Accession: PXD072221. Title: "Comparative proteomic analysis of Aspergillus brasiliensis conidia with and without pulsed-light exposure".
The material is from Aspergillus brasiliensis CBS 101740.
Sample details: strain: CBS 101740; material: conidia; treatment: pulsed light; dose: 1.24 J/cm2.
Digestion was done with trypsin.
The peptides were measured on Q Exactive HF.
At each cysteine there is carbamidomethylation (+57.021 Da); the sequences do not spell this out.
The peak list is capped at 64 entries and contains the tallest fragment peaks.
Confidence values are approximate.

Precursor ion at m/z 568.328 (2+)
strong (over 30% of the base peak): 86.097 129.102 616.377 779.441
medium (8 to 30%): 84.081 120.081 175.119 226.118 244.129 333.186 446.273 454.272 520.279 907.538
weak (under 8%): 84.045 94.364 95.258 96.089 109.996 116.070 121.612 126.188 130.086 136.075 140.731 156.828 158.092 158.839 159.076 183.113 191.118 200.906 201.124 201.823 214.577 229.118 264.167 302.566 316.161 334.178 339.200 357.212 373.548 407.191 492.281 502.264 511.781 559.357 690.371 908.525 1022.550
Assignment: LDKYGIISAR - near certain, 99%
Molecular formula: C51H86N14O15
Calculated mass: 1134.6397 Da
Share of listed intensity explained: 68%
Cleavages seen: 8 of 9
Taxon: Aspergillus brasiliensis
Specificity: one end was not made by the enzyme
Order not shown by the fragments: S8-A9
Ion assignments: 175.119 -> y1; 333.186 -> y3; 446.273 -> y4; 559.357 -> y5; 616.377 -> y6; 779.441 -> y7; 907.538 -> y8; 454.272 -> y8++; 1022.550 -> y9; 511.781 -> y9++; 229.118 -> b2; 357.212 -> b3; 520.279 -> b4; 690.371 -> b6; 158.092 -> y1-NH3; 316.161 -> y3-NH3; 339.200 -> b3-H2O; 502.264 -> b4-H2O; 201.124 -> a2; 492.281 -> a4; 159.076 -> int. SA; 244.129 -> int. DK; 334.178 -> int. YGI; 407.191 -> int. DKY; 84.081 -> K-NH3 immonium; 86.097 -> L/I immonium; 136.075 -> Y immonium